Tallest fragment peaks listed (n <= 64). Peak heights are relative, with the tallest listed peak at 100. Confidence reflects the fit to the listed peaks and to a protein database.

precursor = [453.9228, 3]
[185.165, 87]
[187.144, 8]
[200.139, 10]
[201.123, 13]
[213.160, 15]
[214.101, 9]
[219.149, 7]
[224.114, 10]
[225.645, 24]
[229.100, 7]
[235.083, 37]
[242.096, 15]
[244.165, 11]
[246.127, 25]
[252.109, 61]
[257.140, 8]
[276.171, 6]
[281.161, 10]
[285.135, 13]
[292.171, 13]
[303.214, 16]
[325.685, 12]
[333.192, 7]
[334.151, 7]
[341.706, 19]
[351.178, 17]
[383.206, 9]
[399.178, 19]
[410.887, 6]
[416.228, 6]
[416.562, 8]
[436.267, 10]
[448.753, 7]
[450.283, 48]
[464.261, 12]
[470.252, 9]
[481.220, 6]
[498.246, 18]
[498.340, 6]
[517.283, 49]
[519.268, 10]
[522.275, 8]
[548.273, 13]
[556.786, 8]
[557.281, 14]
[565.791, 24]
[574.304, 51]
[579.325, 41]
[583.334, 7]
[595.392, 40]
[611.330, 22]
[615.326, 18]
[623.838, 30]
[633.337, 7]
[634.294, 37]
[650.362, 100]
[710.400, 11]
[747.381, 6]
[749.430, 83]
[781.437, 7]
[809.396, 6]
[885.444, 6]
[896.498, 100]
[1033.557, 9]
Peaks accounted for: a2 = 185.17 | b2 = 213.16 | internal NH-28 = 224.11 | y3(2+) = 225.65 | internal NH = 252.11 | internal HF-28 = 257.14 | internal FK = 276.17 | y4-18(2+) = 281.16 | internal HF = 285.14 | y2 = 303.21 | y5(2+) = 325.69 | internal VNH = 351.18 | y9(3+) = 383.21 | internal NHF = 399.18 | y10(3+) = 416.23 | y10(3+)+i = 416.56 | a4 = 436.27 | y7(2+) = 448.75 | y3 = 450.28 | b4 = 464.26 | internal VNHF = 498.25 | y8(2+) = 517.28 | y9-17(2+) = 565.79 | y9(2+) = 574.30 | y4 = 579.33 | a5 = 583.33 | b5 = 611.33 | y10-17(2+) = 615.33 | y10(2+) = 623.84 | y5-17 = 633.34 | y5 = 650.36 | b6 = 710.40 | y6 = 749.43 | b7 = 781.44 | y7 = 896.50 | y8 = 1033.56
Possible identities:
#1 LVNHFVAEFKR (confidence 99%)
Mass error: +0.5 ppm
Intensity explained: 73%
Cleavages seen: 9 of 10
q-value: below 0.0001
Protein match: Heat shock protein 70-like protein (CTHT_0007430, G0RYP6)
Precursor neutral mass: 1358.747 Da
Order taken from the database: K10-R11

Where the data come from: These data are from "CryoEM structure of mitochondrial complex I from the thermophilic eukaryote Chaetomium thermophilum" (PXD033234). This one is from Thermochaetoides thermophila. Purified complex I reduced with TCEP, alkylated with IAA, digested on S-Trap, C18 desalted; nanoLC on 50 cm C18 column, 45 min gradient, Orbitrap Fusion Lumos data-dependent HCD. Recorded for this sample: material: purified mitochondrial complex I. Protease: trypsin. MS/MS on Orbitrap Fusion Lumos, fragmentation by HCD.